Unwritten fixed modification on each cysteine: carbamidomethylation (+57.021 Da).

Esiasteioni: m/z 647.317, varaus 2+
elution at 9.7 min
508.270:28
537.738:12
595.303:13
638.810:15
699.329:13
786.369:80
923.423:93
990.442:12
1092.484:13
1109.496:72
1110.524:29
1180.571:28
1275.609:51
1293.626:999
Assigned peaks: 699.329: y7; 786.369: y8 +S; 923.423: y9 +H; 1109.496: y10 +W; 508.270: b4; 595.303: b5 +S; 1092.484: y10-NH3; 638.810: prec-NH3++; 1293.626: prec
Leading candidate: LAWHSSGSYSAK (very likely)
Modifications: none
Formula: C58H84N16O18
Theoretical neutral mass: 1292.6149 Da
Intensity explained: 91%
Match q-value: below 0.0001
Residues whose order the peaks leave open: L1-A2, S6-K12

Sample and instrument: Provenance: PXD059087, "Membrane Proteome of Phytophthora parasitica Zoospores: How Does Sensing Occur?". Taxon: Phytophthora nicotianae. Sample conditions: material: zoospore flagella membrane fraction; time: zoospore stage; medium: V8 liquid medium, then 2% water agar for 7 days, zoospores released in water; extract: membrane-enriched (Mem-PER), SDS-PAGE gel band in-gel tryptic digest. The proteins were cleaved with trypsin. For these measurements the instrument was timsTOF Pro.